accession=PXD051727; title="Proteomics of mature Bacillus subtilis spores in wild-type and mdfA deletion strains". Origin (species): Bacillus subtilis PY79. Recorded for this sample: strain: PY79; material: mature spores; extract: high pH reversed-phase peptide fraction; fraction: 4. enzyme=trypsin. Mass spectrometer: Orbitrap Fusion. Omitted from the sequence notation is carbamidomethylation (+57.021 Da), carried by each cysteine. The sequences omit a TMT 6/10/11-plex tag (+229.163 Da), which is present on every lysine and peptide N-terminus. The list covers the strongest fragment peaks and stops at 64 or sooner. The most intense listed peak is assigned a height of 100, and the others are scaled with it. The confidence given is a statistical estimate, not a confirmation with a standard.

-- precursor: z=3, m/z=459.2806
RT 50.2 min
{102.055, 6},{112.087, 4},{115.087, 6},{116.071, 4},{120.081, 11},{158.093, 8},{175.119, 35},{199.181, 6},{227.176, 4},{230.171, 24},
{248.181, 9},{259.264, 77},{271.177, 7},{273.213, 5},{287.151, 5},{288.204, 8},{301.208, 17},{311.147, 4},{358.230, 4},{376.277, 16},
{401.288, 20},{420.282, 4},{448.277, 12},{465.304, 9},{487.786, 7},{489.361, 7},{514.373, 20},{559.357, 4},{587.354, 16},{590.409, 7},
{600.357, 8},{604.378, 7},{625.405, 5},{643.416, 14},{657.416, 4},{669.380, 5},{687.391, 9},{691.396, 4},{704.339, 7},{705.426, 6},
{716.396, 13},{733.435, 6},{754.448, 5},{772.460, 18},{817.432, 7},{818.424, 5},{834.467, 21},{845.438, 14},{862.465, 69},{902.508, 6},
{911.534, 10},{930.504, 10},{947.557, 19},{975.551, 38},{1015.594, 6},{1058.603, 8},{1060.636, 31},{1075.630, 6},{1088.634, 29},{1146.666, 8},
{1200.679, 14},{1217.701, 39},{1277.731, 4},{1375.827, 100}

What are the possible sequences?
AFREEILIR (99%)

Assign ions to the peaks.
y1+ 175.12; y2+ 288.20; y3+ 401.29; y4+ 514.37; y5+ 643.42; y6+ 772.46; y8+ 1075.63; b1+ 301.21; b2+ 448.28; b3+ 604.38; b5+ 862.47; b6+ 975.55; b7+ 1088.63; y1-NH3+ 158.09; y2-NH3+ 271.18; y5-H2O+ 625.41; y6-H2O+ 754.45; y7-NH3+ 911.53; y8-NH3+ 1058.60; b3-NH3+ 587.35; b4-NH3+ 716.40; b5-NH3+ 845.44; a1+ 273.21; a2+ 420.28; a5+ 834.47; a6+ 947.56; a7+ 1060.64; precursor+ 1375.83; IL-CO internal 199.18; IL internal 227.18; imm(E) 102.06; imm(R-NH3) 112.09; imm(F) 120.08; intact tag 230.17

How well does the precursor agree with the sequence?
The deviation from the calculated m/z of 459.2802 is +1.0 ppm.

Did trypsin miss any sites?
1; cleavage was missed after R3.

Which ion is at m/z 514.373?
The ion at m/z 514.373 is y4+, corresponding to the last 4 residues (ILIR), charge 1+.